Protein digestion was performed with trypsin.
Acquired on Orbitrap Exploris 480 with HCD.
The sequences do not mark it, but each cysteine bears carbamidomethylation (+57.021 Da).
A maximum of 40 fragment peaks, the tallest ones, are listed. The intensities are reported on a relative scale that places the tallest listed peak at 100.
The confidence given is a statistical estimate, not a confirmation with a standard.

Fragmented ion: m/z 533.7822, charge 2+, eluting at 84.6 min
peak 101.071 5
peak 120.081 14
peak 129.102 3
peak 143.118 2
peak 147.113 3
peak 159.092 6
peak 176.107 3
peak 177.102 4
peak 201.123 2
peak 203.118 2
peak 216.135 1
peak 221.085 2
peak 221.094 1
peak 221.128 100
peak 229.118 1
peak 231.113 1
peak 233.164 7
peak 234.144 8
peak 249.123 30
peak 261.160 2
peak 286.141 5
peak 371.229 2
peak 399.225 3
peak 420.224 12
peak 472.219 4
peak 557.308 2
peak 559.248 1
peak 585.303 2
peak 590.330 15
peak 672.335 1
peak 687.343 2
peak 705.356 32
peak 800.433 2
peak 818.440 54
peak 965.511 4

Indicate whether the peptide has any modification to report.
No reportable modification.

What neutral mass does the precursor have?
The m/z less the proton mass (1.00728), all multiplied by 2, is 1065.550 Da.

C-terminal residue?
Residue: lysine (K).

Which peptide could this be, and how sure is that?
- TFIDGLWSK	near certain, 99%

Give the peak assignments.
ion	m/z
imm. F	120.081
y1-H2O	129.102
y1	147.113
imm. W	159.092
int ID-CO	201.123
y2-H2O	216.135
a2	221.128
int ID	229.118
b2-H2O	231.113
int FI-CO	233.164
y2	234.144
b2	249.123
int FI	261.160
int IDG	286.141
int IDGL	399.225
y3	420.224
int DGLW	472.219
y5	590.330
y6-H2O	687.343
y6	705.356
y7-H2O	800.433
y7	818.440
y8	965.511

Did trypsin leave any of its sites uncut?
The peptide contains none.

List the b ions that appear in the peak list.
b2.

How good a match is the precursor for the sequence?
From the calculated m/z, 533.7820, an error of +0.3 ppm follows.